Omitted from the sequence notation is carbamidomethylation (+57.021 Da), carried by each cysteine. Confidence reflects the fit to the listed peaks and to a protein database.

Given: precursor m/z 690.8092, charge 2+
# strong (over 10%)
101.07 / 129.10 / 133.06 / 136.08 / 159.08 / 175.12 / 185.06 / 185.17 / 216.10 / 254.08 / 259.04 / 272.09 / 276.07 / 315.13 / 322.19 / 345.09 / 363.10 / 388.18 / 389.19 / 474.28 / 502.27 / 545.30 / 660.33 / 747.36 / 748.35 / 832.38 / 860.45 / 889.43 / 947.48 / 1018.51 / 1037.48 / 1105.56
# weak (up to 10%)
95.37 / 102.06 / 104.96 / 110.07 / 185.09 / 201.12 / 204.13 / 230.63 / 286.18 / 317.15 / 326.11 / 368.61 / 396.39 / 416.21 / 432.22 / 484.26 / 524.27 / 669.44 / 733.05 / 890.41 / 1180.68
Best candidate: DCSASLSDLQER (99%)
Formula: C53H89N17O24S | Theoretical neutral mass: 1379.5987 Da | Error: +3.7 ppm | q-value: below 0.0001 | Protein: Nesprin-2 (Syne2, Q6ZWQ0) | Location: 1106-1117 | Neutral mass: 1379.604 Da | Residues whose order the peaks leave open: D1-C2, Q10-E11
Explained peaks: 101.07 imm. Q | 102.06 imm. E | 159.08 internal SA | 175.12 y1 | 201.12 internal SL | 276.07 b2 | 345.09 b3-H2O | 363.10 b3 | 432.22 y3 | 545.30 y4 | 660.33 y5 | 747.36 y6 | 860.45 y7 | 947.48 y8 | 1018.51 y9 | 1105.56 y10

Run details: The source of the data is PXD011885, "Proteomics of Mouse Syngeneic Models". The material is from Mus musculus. Sample conditions: strain: EL4; tumor type: T cell lymphoma; extract: membrane-enriched fraction. The peptides come from proteins digested with trypsin. These are HCD spectra acquired on Q Exactive.